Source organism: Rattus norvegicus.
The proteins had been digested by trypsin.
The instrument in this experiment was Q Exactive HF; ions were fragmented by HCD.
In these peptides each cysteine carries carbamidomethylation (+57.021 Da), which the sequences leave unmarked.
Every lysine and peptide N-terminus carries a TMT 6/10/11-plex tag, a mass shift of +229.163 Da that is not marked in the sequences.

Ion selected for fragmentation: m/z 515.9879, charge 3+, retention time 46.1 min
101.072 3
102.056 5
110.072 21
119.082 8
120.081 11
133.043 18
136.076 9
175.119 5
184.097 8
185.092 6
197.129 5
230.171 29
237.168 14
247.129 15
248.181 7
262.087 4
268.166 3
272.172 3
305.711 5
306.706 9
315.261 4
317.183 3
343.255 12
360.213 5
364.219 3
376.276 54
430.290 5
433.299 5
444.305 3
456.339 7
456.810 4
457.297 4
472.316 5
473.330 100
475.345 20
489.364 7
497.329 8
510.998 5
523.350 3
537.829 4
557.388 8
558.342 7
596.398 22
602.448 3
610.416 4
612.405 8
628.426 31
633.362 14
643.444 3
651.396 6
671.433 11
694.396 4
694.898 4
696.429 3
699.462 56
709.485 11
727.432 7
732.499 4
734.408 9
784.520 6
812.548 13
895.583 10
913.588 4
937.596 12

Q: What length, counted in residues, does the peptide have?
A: 10 residues in total.

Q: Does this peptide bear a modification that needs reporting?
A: None to report.

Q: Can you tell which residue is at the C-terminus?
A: Lysine (K).

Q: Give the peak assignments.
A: 473.330 [y2] | 699.462 [b5] | 376.276 [y1] | 628.426 [b4] | 230.171 [whole tag] | 133.043 [Imm-C(cam)] | 237.168 [y2 2+] | 633.362 [y3] | 812.548 [b6] | 343.255 [b1] | 895.583 [b7-H2O] | 734.408 [y4] | 557.388 [b3] | 456.339 [b2] | 913.588 [b7] | 610.416 [b4-H2O] | 262.087 [internal TC] | 315.261 [a1] | 317.183 [y3 2+]

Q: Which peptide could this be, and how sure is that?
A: ILTAALTCPK [confident, 99%]